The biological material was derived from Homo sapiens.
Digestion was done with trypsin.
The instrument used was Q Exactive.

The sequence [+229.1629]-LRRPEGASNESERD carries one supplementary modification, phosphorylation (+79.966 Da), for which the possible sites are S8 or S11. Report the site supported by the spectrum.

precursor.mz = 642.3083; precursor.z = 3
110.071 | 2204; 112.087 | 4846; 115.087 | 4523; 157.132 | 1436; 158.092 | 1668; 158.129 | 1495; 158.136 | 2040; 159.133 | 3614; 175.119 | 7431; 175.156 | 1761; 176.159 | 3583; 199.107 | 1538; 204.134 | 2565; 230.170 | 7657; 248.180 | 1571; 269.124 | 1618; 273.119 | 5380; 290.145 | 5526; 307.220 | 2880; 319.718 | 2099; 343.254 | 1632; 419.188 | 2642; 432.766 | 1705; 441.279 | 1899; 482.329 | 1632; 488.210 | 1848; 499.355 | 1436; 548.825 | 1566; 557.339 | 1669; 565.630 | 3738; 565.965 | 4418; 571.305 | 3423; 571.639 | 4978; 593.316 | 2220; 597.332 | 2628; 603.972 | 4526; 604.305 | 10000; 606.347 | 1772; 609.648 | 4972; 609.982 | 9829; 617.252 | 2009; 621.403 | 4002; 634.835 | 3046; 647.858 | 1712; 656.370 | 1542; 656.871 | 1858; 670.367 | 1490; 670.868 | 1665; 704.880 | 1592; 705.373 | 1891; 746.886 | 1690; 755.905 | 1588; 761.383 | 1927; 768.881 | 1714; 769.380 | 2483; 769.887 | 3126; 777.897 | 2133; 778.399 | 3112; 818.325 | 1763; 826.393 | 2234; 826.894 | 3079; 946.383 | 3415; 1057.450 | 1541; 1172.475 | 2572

Agreement with b8++ at 548.825 and b10++ at 670.367 is found for S11 but not for S8. site: S11 | peptide: [+229.1629]-LRRPEGASNES[+79.9663]ERD.

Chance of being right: 99%
Fragment ions: 609.982 -> precursor-H3PO4+++ isotope, 230.170 -> intact tag, 290.145 -> y2, 273.119 -> y2-NH3, 609.648 -> precursor-H3PO4+++, 112.087 -> imm. R-NH3, 946.383 -> y9-H3PO4, 419.188 -> y3, 597.332 -> b9-NH3++, 1172.475 -> y11-H3PO4, 319.718 -> b3-NH3++, 617.252 -> y5-H3PO4, 441.279 -> b5++, 488.210 -> y4-H3PO4, 818.325 -> y7-H3PO4, 432.766 -> b5-NH3++, 670.868 -> b10++ isotope, 343.254 -> b1, 482.329 -> b2-NH3, 704.880 -> b11-H3PO4++, 548.825 -> b8++, 670.367 -> b10++, 499.355 -> b2